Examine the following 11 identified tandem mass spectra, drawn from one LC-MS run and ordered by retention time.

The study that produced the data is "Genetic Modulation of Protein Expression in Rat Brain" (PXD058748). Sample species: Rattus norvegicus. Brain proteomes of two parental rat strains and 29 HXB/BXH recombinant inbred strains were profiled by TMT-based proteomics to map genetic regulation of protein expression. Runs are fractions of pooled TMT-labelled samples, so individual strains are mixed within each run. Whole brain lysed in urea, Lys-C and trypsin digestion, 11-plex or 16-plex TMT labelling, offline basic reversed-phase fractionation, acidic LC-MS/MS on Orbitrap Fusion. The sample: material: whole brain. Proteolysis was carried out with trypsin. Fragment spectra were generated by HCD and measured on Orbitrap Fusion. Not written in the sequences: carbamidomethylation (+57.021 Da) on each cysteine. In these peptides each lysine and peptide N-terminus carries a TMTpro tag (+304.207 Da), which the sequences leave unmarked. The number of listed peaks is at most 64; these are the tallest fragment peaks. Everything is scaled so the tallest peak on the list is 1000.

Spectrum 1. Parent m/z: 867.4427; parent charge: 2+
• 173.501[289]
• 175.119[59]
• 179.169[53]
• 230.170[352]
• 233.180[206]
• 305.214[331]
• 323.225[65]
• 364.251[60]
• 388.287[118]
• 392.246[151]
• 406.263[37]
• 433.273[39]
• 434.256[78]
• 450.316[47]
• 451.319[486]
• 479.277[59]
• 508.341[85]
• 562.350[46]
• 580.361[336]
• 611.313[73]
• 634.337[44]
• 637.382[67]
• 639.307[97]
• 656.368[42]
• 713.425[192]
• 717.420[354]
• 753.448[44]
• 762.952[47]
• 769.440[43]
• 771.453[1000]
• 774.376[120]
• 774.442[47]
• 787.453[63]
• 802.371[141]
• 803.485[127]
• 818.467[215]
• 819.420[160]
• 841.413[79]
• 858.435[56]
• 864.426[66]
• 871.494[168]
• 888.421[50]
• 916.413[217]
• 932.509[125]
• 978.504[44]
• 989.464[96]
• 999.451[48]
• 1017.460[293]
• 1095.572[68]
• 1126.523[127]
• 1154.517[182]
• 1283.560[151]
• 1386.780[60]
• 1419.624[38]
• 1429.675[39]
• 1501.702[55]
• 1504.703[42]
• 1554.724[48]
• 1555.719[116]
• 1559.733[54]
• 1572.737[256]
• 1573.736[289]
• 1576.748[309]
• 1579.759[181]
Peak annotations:
y1 451.319
y2 580.361
y3 717.420
y4 818.467
y5 932.509
y6 1095.572
b1 392.246
b2 479.277
b3 639.307
b4 802.371
b5 916.413
b6 1017.460
b7 1154.517
b8 1283.560
y2-H2O 562.350
b6-H2O 999.451
a1 364.251
a3 611.313
a4 774.376
a5 888.421
a6 989.464
a7 1126.523
prec-H2O^2 858.435
whole tag 305.214
Ranked matches:
1. SSCYNTHEK (almost certain)
From protein: Glutamate receptor ionotropic, NMDA 2B (Grin2b, Q00960)
Order not shown by the fragments: none

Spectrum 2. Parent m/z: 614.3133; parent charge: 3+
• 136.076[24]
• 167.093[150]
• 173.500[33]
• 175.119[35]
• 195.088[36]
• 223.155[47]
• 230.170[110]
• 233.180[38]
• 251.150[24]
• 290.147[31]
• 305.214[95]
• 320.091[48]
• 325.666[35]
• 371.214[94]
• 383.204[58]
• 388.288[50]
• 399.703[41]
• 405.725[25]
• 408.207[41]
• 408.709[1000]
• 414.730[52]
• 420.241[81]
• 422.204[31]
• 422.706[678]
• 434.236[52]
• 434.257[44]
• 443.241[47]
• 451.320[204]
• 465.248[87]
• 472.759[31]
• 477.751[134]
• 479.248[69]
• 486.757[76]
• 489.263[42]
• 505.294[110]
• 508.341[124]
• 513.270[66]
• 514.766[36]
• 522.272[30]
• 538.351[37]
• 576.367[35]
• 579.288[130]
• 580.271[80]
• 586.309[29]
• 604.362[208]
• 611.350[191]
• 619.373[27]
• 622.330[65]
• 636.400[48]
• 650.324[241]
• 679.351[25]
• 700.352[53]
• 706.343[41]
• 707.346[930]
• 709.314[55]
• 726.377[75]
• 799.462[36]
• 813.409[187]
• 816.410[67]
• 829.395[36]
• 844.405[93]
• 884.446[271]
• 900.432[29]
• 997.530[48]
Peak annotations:
y1 451.320
y2 611.350
y3 726.377
y4 813.409
y5 884.446
y6 997.530
b1 465.248
b3 579.288
b4 650.324
b5 707.346
b6 844.405
b6^2 422.706
b7^2 479.248
b8^2 514.766
a4 622.330
a5 679.351
a6 816.410
internal-GH-CO 167.093
internal-GH 195.088
internal-HI-CO 223.155
internal-HI 251.150
whole tag 305.214
Ranked matches:
1. CGGAGHIASDCK (almost certain)
From protein: Splicing factor 1 (Sf1, F1LM37)
Order not shown by the fragments: none

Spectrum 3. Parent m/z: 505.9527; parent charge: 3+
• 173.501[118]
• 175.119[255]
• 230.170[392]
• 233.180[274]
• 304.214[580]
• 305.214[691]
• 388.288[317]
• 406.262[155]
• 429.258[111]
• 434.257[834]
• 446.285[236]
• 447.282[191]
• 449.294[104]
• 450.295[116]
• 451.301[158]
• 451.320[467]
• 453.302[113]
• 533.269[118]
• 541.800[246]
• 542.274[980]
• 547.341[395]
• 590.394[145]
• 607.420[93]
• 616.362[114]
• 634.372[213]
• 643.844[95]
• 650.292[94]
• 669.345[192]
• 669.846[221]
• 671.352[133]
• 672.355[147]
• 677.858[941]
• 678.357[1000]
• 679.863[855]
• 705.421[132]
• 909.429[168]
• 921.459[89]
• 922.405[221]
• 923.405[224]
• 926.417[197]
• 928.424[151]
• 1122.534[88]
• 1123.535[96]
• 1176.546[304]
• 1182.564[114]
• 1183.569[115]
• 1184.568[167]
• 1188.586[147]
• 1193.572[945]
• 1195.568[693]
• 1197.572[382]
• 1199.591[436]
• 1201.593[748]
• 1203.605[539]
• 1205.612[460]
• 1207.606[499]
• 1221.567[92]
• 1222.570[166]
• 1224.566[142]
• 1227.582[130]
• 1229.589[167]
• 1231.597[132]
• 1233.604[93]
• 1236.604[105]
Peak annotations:
y1 451.320
y2 607.420
y2^2 304.214
y6^2 541.800
b1 434.257
b2 547.341
b3 634.372
b5 909.429
b6^2 533.269
y2-NH3 590.394
y3-NH3 705.421
b3-H2O 616.362
a1 406.262
whole tag 305.214
Ranked matches:
1. ELSCDRK (almost certain)
Order not shown by the fragments: C4-D5

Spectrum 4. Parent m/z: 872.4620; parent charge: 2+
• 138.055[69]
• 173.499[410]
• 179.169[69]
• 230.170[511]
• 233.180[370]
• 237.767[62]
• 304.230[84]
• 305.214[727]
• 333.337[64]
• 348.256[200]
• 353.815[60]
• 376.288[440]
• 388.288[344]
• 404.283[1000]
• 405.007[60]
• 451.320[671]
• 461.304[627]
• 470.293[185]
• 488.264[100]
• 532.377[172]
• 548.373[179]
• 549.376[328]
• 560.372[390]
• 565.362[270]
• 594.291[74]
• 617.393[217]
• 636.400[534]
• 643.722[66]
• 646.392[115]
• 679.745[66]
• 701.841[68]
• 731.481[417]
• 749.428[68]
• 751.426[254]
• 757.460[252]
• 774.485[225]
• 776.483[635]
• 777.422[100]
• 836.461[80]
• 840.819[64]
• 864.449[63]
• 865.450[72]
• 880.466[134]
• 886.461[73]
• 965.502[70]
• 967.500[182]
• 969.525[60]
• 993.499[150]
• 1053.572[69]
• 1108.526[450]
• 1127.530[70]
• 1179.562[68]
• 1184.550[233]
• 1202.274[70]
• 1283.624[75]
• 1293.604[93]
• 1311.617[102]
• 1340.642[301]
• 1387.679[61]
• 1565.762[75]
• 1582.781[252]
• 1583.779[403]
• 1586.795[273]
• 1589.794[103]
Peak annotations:
y1 451.320
y2 565.362
y3 636.400
y4 751.426
y5 880.466
y6 967.500
y7 1127.530
y8 1184.550
y9 1283.624
y10 1340.642
b1 404.283
b2 461.304
b3 560.372
b4 617.393
b5 777.422
b6 864.449
b7 993.499
b8 1108.526
b9 1179.562
b10 1293.604
a1 376.288
a3 532.377
a5 749.428
a6 836.461
a7 965.502
whole tag 305.214
Ranked matches:
1. VGVGCSEDANK (almost certain)
From protein: Exonuclease 3'-5' domain-containing protein 2 (Exd2, B2GUW4)
Order not shown by the fragments: none

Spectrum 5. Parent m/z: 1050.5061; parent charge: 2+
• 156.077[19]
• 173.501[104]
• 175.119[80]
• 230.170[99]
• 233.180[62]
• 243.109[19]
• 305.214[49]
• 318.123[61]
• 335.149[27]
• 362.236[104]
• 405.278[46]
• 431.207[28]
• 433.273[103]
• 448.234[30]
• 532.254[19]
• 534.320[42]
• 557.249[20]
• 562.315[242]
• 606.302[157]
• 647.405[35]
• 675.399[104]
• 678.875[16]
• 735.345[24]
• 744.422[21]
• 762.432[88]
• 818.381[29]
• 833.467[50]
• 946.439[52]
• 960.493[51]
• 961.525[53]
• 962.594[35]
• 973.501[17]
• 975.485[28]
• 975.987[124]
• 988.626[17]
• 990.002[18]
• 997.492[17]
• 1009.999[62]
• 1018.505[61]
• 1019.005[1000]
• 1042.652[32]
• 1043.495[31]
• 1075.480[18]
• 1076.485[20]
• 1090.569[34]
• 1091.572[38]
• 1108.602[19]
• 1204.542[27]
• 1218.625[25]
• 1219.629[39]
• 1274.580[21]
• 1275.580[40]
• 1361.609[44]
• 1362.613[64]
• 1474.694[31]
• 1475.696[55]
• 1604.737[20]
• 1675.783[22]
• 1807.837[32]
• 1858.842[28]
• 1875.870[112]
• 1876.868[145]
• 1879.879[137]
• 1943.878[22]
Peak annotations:
y1 175.119
y2 335.149
y3 448.234
y5 606.302
y6 735.345
b1 362.236
b2 433.273
b3 562.315
b4 675.399
b5 762.432
b6 833.467
b7 961.525
b8 1090.569
b9 1218.625
y2-NH3 318.123
y3-NH3 431.207
y4-NH3 532.254
y7-CH4SO 818.381
y8-CH4SO 946.439
y9-CH4SO 1075.480
y11-CH4SO 1274.580
y12-CH4SO 1361.609
y13-CH4SO 1474.694
b5-H2O 744.422
a2 405.278
a3 534.320
a4 647.405
prec-CH4SO^2 1018.505
whole tag 305.214
y9-CH4SO iso1 1076.485
b8 iso1 1091.572
y12-CH4SO iso1 1362.613
y13-CH4SO iso1 1475.696
Ranked matches:
1. GAELSAQEQM[+15.9949]EGTLCR (almost certain)
From protein: Spectrin beta chain, non-erythrocytic 2 (Sptbn2, Q9QWN8)
Order not shown by the fragments: G12-T13

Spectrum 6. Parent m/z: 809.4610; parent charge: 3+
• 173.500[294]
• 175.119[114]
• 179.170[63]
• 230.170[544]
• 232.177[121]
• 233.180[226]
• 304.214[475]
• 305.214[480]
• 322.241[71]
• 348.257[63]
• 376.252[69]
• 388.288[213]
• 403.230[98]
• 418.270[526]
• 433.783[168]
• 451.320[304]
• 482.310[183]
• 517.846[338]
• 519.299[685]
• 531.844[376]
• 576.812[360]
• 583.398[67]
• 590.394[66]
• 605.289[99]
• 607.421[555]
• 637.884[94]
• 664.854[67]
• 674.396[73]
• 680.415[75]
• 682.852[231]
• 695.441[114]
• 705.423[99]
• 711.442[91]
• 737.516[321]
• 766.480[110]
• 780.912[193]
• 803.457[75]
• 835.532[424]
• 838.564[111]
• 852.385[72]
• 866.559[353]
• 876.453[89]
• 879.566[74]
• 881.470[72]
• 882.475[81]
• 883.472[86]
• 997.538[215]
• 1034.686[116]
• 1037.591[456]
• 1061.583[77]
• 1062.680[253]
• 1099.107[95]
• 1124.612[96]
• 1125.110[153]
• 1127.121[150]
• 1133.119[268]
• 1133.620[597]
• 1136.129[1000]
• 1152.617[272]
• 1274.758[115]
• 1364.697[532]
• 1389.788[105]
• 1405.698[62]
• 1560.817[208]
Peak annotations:
y1 451.320
y2 607.421
y2^2 304.214
y4 835.532
y4^2 418.270
y6 1037.591
y6^2 519.299
y7 1152.617
y7^2 576.812
y9 1364.697
y9^2 682.852
y11 1560.817
y11^2 780.912
b1 737.516
b2 866.559
b2^2 433.783
b3^2 482.310
b4 1062.680
b4^2 531.844
b6 1274.758
b6^2 637.884
b7 1389.788
y2-NH3 590.394
y3-NH3 705.423
a2 838.564
a4 1034.686
prec-H2O^3 803.457
whole tag 305.214
Ranked matches:
1. KEPVPDDSDLDRK (almost certain)
Order not shown by the fragments: P5-D6, S8-D9, L10-D11

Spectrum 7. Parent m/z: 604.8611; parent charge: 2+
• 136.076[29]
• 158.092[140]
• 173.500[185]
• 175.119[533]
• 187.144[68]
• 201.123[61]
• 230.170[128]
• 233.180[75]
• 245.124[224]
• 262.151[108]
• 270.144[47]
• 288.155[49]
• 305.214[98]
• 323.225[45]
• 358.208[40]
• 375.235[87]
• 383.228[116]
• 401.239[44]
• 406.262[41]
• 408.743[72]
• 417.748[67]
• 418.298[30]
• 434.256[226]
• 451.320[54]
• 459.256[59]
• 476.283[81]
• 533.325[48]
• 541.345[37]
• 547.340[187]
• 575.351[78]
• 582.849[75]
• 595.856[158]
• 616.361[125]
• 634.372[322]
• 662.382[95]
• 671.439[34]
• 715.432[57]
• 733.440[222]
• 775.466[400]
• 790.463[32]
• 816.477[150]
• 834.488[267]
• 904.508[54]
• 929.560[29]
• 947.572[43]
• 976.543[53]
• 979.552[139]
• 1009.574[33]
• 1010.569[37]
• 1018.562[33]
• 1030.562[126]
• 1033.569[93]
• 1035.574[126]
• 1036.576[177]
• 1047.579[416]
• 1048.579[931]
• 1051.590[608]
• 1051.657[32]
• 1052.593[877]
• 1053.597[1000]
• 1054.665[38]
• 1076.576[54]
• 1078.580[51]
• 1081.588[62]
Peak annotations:
y1 175.119
y2 262.151
y3 375.235
y4 476.283
y5 575.351
y6 662.382
y7 775.466
b1 434.256
b2 547.340
b3 634.372
b4 733.440
b5 834.488
b6 947.572
y1-NH3 158.092
y2-NH3 245.124
y3-NH3 358.208
y4-NH3 459.256
b3-H2O 616.361
b4-H2O 715.432
b5-H2O 816.477
b6-H2O 929.560
a1 406.262
prec-H2O^2 595.856
internal-SVT-H2O 270.144
internal-SVT 288.155
internal-LSVT 401.239
whole tag 305.214
Ranked matches:
1. ELSVTISR (almost certain)
From protein: Sperm antigen with calponin homology and coiled-coil domains 1 (Specc1, A0A0G2K5D7)
Order not shown by the fragments: none

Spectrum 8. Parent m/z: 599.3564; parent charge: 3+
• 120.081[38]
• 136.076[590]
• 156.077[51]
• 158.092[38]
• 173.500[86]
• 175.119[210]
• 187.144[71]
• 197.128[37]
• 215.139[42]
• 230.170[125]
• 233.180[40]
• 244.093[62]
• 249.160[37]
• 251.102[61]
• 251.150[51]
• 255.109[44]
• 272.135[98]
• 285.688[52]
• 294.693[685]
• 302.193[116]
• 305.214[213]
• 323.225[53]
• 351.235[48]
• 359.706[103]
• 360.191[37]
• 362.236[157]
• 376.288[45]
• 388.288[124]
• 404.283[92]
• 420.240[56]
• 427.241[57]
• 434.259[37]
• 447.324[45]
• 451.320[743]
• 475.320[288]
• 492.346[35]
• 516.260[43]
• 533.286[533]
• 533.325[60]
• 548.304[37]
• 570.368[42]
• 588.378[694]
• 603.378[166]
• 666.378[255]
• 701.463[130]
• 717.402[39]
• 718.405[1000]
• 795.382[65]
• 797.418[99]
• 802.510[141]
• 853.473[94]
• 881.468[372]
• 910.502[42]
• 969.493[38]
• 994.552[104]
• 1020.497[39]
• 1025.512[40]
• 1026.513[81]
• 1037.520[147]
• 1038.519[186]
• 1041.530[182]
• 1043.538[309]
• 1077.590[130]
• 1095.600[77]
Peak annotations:
y1 451.320
y2 588.378
y2^2 294.693
y3 701.463
y3^2 351.235
y4 802.510
b1 362.236
b2 475.320
b3 603.378
b4 718.405
b5 881.468
b6 994.552
b7 1095.600
y2-H2O 570.368
b7-H2O 1077.590
a2 447.324
a5 853.473
internal-LT-CO 187.144
internal-LT-H2O 197.128
internal-LT 215.139
internal-QD 244.093
internal-IH 251.150
imm(Y) 136.076
whole tag 305.214
Ranked matches:
1. GLQDYLTIHK (almost certain)
Order not shown by the fragments: none
Probable second peptide in the scan: VFDMLNR [z=2] - y1 175.119, y4 533.286, b3 666.378, y6 795.382, b4 797.418, b5 910.502

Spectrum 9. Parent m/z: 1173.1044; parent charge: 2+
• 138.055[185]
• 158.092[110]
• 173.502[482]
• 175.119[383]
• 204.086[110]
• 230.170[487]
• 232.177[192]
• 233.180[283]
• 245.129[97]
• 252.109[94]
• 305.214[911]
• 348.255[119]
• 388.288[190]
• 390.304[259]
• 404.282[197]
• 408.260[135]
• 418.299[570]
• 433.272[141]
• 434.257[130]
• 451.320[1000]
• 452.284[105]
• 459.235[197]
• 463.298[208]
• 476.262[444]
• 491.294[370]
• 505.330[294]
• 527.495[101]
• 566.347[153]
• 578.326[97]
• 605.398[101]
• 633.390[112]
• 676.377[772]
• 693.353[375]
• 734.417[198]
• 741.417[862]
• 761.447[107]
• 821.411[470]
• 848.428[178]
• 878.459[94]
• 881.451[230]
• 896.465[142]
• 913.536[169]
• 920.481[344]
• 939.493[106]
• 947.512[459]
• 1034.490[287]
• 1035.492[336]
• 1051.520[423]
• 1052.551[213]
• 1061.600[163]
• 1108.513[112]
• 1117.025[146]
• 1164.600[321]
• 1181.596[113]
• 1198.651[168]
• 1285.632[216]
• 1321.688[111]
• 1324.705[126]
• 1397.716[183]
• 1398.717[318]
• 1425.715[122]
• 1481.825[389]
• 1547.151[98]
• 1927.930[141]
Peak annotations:
y1 451.320
y2 566.347
y5 896.465
y7 1052.551
y8 1181.596
y10 1425.715
b1 491.294
b2 578.326
b3 693.353
b4 821.411
b5 920.481
b6 1051.520
b7 1164.600
y5-H2O 878.459
b6-NH3 1034.490
a1 463.298
whole tag 305.214
b6-NH3 iso1 1035.492
Ranked matches:
1. WSDQVMLEGVNSEDK (almost certain)
Order not shown by the fragments: G9-V10, N11-E13

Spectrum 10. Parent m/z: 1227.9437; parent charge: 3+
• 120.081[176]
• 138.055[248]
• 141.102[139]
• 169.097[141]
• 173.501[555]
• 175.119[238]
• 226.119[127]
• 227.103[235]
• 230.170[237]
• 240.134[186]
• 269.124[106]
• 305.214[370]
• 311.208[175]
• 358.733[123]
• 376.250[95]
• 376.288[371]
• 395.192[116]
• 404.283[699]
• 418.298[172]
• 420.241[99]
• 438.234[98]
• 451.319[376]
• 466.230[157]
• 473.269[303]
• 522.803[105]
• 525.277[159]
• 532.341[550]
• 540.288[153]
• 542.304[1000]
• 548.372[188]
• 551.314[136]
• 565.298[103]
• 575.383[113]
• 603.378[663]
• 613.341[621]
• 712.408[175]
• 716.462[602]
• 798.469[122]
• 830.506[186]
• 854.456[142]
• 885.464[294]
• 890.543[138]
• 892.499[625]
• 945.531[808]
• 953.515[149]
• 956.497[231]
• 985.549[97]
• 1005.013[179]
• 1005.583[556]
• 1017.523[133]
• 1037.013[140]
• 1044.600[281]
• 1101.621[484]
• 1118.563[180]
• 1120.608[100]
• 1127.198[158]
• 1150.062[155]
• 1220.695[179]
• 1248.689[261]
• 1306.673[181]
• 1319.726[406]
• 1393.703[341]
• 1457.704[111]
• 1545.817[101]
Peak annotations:
y1 175.119
y5 542.304
y6 613.341
y7 712.408
y9 956.497
y14 1457.704
b1 404.283
b2 532.341
b3 603.378
b4 716.462
b5 830.506
b6 945.531
b7 1044.600
b8 1101.621
b9 1248.689
b10 1319.726
b12 1545.817
y5-NH3 525.277
y9-CH4SO 892.499
y10-CH4SO 1005.583
y11-CH4SO 1120.608
y13-CH4SO 1306.673
y14-CH4SO 1393.703
a1 376.288
a3 575.383
a9 1220.695
internal-AP-CO 141.102
internal-AP 169.097
internal-APG 226.119
internal-PE 227.103
internal-PAA 240.134
internal-PGN 269.124
internal-APEP 395.192
internal-PEPAA 466.230
internal-PEPAAV 565.298
imm(F) 120.081
whole tag 305.214
Ranked matches:
1. VQALNDVGFAPEPAAVM[+15.9949]GHSGEDLPM[+15.9949]VAPGNVR (almost certain)
Order not shown by the fragments: P11-E12, P13-H19, S20-L24, P25-M26, P29-V32

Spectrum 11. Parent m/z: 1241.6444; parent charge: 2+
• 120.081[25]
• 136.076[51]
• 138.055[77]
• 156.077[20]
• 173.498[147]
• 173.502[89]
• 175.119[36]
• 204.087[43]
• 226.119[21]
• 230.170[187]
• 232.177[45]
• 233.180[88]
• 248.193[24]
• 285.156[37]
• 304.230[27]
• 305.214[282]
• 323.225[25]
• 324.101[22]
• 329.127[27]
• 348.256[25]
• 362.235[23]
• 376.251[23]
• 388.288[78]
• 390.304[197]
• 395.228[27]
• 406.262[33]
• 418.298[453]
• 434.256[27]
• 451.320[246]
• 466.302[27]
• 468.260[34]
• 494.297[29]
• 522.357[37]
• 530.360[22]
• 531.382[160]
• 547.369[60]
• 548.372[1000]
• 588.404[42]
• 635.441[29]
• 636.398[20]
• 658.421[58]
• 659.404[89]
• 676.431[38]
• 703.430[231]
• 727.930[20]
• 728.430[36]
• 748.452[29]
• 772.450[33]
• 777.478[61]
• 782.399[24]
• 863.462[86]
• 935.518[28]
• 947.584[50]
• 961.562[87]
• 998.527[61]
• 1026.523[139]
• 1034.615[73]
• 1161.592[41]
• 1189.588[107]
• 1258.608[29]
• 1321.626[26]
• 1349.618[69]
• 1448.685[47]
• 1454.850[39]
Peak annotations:
y1 451.320
y2 548.372
y3 676.431
y4 777.478
y6 947.584
y7 1034.615
b1 418.298
b2 531.382
b3 588.404
b4 703.430
b5 863.462
b6 1026.523
b7 1189.588
b8 1349.618
b9 1448.685
y2-H2O 530.360
y3-H2O 658.421
y3-NH3 659.404
a1 390.304
a6 998.527
a7 1161.592
a8 1321.626
internal-QP 226.119
internal-CY 324.101
imm(Y) 136.076
whole tag 305.214
Ranked matches:
1. ILGDCYYCVSGLTQPK (almost certain)
From protein: Adenylate cyclase type 1 (Adcy1, A0ABK0LB28)
Order not shown by the fragments: G11-L12